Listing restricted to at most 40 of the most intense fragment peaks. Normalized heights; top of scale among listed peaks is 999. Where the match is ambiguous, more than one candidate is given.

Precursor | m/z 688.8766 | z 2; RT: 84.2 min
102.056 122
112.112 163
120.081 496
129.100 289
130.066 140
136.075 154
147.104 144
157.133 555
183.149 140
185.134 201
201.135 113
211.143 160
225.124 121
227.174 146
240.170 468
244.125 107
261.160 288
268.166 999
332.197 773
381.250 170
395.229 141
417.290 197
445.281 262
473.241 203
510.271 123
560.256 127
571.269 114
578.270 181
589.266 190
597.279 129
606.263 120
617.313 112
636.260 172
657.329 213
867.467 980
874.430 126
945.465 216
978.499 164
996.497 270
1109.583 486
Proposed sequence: [+26.0157]-LQLEPLFDTFK
Confidence: probable
Mods: an acetaldehyde adduct on the N-terminus; Mass error: -0.1 ppm; Matched intensity: 53%; Precursor neutral mass: 1375.739 Da
Fragment assignments: {"395.229": "y3+", "657.329": "y5+", "867.467": "y7+", "996.497": "y8+", "1109.583": "y9+", "268.166": "b2+", "381.250": "b3+", "978.499": "y8-H2O+", "112.112": "a1+", "240.170": "a2+", "183.149": "int(PL-CO)", "211.143": "int(PL)", "261.160": "int(LF)", "473.241": "int(PLFD)", "102.056": "imm(E)", "120.081": "imm(F)"}

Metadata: Proteins were digested with trypsin.